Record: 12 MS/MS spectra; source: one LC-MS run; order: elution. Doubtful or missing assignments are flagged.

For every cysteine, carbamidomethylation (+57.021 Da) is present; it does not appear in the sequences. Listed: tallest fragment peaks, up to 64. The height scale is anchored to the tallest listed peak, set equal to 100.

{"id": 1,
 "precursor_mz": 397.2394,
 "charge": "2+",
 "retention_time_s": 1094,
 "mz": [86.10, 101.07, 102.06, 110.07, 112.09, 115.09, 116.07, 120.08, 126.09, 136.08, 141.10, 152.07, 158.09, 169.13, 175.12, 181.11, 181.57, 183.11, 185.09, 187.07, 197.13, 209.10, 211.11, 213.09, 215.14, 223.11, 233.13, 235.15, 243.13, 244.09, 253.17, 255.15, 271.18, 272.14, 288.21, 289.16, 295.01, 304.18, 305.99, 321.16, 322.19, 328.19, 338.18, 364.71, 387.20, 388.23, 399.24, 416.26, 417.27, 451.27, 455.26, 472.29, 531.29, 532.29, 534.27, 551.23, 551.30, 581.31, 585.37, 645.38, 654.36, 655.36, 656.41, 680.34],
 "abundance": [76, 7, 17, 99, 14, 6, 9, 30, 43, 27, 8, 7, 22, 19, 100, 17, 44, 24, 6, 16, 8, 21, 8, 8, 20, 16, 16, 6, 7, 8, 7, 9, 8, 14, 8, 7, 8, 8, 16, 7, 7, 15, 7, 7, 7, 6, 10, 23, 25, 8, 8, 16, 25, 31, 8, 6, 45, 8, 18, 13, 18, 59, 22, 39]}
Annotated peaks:
175.12  y1 +R
472.29  y4 +PLS
585.37  y5 +L
656.41  y6 +A
209.10  b2 +HA
322.19  b3 +L
158.09  y1-17
455.26  y4-17
304.18  b3-18
181.11  a2
388.23  p-18(2+)
86.10  imm(L/I)
110.07  imm(H)
112.09  imm(R-17)
Likeliest peptide: HALPLSR
Certainty: 50%

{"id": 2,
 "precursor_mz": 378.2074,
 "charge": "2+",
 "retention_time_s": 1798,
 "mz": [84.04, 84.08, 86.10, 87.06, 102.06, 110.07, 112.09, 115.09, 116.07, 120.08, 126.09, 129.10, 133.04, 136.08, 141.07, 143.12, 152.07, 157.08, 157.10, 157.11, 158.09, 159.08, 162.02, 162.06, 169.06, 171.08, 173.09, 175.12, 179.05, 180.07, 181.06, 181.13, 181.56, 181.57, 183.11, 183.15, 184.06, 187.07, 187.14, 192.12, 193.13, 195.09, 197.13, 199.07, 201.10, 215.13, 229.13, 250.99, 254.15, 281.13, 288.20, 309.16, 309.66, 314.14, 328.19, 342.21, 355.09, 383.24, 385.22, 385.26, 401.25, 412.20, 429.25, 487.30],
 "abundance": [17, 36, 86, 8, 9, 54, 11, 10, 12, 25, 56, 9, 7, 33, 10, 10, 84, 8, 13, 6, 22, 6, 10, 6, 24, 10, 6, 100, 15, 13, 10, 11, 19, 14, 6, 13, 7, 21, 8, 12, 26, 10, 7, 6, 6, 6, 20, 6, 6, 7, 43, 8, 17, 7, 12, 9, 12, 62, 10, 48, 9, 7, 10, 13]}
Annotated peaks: nothing assigned
Likeliest peptide: none found

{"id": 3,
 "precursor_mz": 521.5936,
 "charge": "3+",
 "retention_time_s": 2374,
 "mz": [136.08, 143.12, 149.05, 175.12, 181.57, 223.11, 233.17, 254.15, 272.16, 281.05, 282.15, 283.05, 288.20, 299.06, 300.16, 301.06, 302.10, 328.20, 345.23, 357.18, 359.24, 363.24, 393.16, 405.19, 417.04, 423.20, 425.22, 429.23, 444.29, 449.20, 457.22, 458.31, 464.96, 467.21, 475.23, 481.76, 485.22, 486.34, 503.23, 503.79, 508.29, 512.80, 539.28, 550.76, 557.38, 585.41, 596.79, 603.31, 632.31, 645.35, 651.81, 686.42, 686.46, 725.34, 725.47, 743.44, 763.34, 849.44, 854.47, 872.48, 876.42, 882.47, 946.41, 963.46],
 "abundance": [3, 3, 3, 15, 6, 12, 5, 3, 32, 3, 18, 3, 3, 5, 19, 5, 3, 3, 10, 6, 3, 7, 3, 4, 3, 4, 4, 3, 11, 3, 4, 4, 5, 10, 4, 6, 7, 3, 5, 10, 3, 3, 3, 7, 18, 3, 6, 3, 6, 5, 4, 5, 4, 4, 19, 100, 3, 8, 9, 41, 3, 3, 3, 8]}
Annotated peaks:
175.12  y1 +R
288.20  y2 +I
603.31  y5 +GEE
763.34  y6 +C
876.42  y7 +L
963.46  y8 +S
550.76  y9(2+) +H
651.81  y11(2+) +TT
725.34  y12(2+) +F
233.17  a2
Likeliest peptide: IFTTHSLCGEEIR
Certainty: 90%

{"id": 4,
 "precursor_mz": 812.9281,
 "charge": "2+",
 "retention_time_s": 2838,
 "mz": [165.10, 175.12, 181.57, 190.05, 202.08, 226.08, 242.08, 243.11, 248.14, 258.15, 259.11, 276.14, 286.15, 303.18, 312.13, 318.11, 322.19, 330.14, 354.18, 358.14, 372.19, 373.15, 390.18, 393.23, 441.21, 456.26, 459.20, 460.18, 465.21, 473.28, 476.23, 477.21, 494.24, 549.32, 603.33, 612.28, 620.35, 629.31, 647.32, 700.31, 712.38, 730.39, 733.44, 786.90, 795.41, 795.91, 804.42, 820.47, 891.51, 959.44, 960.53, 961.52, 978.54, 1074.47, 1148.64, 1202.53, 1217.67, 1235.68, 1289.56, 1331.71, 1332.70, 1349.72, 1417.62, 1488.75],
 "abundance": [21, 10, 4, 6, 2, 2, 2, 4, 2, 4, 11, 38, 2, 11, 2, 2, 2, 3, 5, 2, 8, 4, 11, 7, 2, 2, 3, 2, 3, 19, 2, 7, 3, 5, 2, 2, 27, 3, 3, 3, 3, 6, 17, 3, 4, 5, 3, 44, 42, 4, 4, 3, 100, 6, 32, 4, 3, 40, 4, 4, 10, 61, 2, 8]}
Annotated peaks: nothing assigned
Likeliest peptide: unidentified

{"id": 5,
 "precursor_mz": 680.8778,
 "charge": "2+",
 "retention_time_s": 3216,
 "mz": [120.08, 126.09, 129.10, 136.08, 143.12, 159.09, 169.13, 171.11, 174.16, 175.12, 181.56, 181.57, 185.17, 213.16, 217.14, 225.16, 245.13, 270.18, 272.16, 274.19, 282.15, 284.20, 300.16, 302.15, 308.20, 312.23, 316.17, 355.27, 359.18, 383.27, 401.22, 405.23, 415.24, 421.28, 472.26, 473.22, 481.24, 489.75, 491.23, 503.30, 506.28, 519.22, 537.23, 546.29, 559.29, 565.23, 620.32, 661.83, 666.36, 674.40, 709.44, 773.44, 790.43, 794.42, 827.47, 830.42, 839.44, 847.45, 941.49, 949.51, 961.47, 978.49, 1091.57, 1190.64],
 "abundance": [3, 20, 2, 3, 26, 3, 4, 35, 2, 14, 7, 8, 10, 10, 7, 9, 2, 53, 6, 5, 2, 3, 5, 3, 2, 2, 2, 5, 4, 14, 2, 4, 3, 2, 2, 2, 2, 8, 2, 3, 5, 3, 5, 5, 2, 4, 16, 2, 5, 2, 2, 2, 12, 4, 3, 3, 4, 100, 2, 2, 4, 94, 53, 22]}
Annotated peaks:
175.12  y1 +R
274.19  y2 +V
405.23  y3 +M
506.28  y4 +T
620.32  y5 +N
790.43  y6 +K(+42.01)
847.45  y7 +G
978.49  y8 +M
489.75  y8(2+)
1091.57  y9 +L
546.29  y9(2+)
1190.64  y10 +V
171.11  b2 +AV
270.18  b3 +V
383.27  b4 +L
830.42  y7-17
961.47  y8-17
481.24  y8-17(2+)
143.12  a2
355.27  a4
185.17  int. VL-28
213.16  int. VL
217.14  int. LM-28
245.13  int. LM
302.15  int. LMG
312.23  int. VVL
359.18  int. MGK(+42.01)
401.22  int. VLMG
472.26  int. LMGK(+42.01)
473.22  int. MGK(+42.01)N
126.09  imm(K(ac)-17)
Likeliest peptide: AVVLMGK(+42.01)NTMVR
Certainty: 99%

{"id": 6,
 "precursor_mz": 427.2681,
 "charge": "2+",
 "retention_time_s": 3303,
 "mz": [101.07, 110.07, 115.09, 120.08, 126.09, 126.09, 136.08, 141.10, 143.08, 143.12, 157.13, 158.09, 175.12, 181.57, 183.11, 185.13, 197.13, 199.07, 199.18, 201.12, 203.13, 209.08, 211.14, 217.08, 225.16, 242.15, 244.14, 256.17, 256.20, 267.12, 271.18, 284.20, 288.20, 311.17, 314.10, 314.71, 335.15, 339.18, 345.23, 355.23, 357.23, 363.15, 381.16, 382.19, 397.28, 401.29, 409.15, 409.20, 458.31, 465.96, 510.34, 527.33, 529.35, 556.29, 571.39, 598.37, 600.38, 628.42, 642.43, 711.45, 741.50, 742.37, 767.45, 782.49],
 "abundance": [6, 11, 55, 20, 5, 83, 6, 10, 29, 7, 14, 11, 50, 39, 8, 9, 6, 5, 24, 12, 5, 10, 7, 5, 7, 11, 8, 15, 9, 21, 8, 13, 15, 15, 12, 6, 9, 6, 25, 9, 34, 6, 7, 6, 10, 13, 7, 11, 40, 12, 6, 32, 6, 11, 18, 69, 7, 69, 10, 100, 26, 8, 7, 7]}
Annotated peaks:
175.12  y1 +R
288.20  y2 +I
458.31  y3 +K(+42.01)
571.39  y4 +I
642.43  y5 +A
158.09  y1-17
271.18  y2-17
126.09  imm(K(ac)-17)
143.12  imm(K(ac))
Likeliest peptide: NPAIK(+42.01)IR
Certainty: 90%

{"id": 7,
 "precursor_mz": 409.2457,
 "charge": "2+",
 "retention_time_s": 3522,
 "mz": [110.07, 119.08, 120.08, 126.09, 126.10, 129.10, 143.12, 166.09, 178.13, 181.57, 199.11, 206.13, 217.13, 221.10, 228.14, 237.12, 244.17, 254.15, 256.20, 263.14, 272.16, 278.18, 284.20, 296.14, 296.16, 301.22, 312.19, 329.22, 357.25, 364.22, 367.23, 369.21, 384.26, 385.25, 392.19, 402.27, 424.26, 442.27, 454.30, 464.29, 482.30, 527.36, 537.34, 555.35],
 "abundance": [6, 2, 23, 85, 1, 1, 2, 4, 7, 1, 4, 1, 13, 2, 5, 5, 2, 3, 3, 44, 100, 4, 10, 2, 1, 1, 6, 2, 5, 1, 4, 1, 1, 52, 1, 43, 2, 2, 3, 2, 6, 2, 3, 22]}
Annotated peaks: nothing assigned
Likeliest peptide: unidentified

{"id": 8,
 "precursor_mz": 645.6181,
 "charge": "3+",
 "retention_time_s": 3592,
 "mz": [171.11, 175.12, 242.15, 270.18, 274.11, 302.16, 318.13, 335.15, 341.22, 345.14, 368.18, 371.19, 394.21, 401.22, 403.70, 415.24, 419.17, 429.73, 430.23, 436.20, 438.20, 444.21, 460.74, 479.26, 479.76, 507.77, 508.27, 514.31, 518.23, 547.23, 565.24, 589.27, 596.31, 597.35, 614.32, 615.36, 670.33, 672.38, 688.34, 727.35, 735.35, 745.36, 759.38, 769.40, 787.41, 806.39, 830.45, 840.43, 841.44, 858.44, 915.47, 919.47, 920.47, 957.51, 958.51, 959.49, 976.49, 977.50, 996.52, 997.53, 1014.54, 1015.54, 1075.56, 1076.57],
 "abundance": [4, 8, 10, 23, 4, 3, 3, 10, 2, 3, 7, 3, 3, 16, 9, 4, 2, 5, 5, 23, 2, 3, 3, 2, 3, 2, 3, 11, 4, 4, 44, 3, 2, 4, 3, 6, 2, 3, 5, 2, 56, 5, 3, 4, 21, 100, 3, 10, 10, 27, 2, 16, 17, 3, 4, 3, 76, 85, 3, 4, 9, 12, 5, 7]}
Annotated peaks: nothing assigned
Likeliest peptide: no confident match

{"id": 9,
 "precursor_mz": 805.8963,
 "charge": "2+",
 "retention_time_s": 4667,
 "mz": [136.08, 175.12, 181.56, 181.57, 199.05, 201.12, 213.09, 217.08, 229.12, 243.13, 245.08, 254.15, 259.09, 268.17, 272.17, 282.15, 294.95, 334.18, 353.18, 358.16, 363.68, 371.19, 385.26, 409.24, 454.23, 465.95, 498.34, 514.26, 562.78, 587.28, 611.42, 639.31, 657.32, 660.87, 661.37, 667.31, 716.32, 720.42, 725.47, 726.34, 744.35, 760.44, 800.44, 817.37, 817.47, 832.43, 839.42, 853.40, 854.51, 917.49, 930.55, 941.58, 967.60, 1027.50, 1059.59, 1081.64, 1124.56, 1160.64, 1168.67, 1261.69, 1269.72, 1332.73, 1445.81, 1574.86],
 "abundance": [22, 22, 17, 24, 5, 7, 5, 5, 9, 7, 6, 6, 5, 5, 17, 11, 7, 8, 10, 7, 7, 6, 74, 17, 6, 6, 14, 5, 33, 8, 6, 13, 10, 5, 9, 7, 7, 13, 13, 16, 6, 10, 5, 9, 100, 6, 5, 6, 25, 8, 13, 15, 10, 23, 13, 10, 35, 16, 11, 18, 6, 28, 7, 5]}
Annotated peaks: nothing assigned
Likeliest peptide: no confident match

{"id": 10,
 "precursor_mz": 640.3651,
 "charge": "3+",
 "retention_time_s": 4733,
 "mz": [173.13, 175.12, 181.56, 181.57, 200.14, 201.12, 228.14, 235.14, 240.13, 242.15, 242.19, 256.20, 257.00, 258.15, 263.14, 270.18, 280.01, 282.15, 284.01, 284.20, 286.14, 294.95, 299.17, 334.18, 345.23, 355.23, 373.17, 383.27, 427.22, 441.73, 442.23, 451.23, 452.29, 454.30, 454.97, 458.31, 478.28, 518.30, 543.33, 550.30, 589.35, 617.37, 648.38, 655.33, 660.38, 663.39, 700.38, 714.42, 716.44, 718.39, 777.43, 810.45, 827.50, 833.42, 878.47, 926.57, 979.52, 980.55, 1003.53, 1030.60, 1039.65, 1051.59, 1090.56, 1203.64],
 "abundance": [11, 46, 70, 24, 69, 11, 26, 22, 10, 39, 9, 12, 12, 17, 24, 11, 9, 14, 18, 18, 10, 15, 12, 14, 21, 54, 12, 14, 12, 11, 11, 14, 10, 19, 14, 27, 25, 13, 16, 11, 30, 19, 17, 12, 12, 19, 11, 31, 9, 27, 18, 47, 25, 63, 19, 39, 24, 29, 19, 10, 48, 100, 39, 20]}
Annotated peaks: nothing assigned
Likeliest peptide: none found

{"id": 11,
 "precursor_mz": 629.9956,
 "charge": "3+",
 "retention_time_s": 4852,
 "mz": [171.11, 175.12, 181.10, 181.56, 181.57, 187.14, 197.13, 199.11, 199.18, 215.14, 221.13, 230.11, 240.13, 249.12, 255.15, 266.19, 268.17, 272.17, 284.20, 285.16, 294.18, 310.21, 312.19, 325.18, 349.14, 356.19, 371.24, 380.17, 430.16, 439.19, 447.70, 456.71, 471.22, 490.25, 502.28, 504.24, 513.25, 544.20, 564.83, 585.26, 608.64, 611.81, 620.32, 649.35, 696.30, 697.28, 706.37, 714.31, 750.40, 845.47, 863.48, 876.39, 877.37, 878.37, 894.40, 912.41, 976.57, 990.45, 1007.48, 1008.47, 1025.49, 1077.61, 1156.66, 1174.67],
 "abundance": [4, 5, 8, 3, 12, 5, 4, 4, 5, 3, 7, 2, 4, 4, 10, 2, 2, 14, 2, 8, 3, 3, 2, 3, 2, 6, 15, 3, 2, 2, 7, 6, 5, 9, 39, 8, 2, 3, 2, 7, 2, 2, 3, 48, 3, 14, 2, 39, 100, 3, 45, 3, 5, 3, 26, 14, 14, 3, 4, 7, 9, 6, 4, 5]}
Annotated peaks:
175.12  y1 +R
272.17  y2 +P
371.24  y3 +V
502.28  y4 +M
649.35  y5 +F
325.18  y5(2+)
750.40  y6 +T
863.48  y7 +I
976.57  y8 +L
1077.61  y9 +T
1174.67  y10 +P
285.16  b2 +K(+42.01)N
356.19  b3 +A
471.22  b4 +D
585.26  b5 +N
714.31  b6 +E
912.41  b8 +PT
456.71  b8(2+)
1025.49  b9 +L
513.25  b9(2+)
620.32  b11(2+) +IT
255.15  y2-17
845.47  y7-18
1156.66  y10-18
696.30  b6-18
697.28  b6-17
349.14  b6-17(2+)
894.40  b8-18
447.70  b8-18(2+)
1007.48  b9-18
1008.47  b9-17
504.24  b9-18(2+)
611.81  b11-17(2+)
171.11  int. PT-28
181.10  int. PT-18
187.14  int. TL-28
197.13  int. VP
199.11  int. PT
215.14  int. TL
221.13  int. TF-28
249.12  int. TF
294.18  int. PTL-18
312.19  int. PTL
380.17  int. TFM
430.16  int. ADNE
Likeliest peptide: K(+42.01)NADNEPTLITFMVPR
Certainty: 80%
Not ruled out: (+42.01)-KNADNEPTLITFMVPR (confidence 20%)
Too few site-determining ions to place the modification firmly.

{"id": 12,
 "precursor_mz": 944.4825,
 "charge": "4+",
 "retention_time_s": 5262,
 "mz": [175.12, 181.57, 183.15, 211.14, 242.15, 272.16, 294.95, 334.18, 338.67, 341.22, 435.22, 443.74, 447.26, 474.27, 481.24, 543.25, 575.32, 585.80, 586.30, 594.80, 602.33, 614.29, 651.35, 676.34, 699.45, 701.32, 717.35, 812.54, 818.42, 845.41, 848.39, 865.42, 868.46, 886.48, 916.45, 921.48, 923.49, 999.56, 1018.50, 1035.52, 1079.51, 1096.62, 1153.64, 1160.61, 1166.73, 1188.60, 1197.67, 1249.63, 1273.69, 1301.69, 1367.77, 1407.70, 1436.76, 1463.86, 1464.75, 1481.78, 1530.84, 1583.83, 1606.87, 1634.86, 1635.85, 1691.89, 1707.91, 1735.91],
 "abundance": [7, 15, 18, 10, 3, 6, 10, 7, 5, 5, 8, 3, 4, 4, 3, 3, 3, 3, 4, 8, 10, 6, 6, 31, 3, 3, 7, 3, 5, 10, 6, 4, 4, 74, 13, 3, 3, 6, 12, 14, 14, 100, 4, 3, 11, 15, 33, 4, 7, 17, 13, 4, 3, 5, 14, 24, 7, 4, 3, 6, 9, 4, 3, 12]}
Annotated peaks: nothing assigned
Likeliest peptide: unknown

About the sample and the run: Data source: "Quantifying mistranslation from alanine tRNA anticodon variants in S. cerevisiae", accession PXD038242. Source species: Saccharomyces cerevisiae. Sample details: material: cells; medium: medium lacking leucine and uracil. Proteins were subjected to digestion with trypsin. Precursors were fragmented using HCD; instrument: Orbitrap Eclipse.